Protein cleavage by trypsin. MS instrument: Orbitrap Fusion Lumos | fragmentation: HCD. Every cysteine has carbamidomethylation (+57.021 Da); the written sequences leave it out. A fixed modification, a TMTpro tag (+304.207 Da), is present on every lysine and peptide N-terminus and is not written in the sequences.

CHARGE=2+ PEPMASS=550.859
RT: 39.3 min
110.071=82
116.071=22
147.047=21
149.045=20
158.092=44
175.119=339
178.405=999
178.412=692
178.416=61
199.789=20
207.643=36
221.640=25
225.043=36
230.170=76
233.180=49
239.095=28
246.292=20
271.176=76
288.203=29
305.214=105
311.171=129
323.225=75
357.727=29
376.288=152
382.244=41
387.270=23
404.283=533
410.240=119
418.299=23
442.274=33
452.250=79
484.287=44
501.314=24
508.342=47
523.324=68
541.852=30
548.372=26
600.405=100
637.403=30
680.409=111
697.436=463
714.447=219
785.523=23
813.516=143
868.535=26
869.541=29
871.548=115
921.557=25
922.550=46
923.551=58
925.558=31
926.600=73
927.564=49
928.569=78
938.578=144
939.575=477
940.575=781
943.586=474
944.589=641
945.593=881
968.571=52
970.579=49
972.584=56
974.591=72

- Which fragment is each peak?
  b1 = 404.28, y6 = 697.44, y1 = 175.12, b4 = 714.45, a1 = 376.29, b5 = 813.52, PVN internal = 311.17, PVNV internal = 410.24, y6-NH3 = 680.41, whole tag = 305.21, b3 = 600.41, y2-NH3 = 271.18, b6 = 926.60, PVNVL internal = 523.32, y1-NH3 = 158.09, y4-NH3 = 484.29, precursor-H2O++ = 541.85, y2 = 288.20, y4 = 501.31, y3 = 387.27, a5 = 785.52

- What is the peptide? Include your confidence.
  VPVNVLR - fairly confident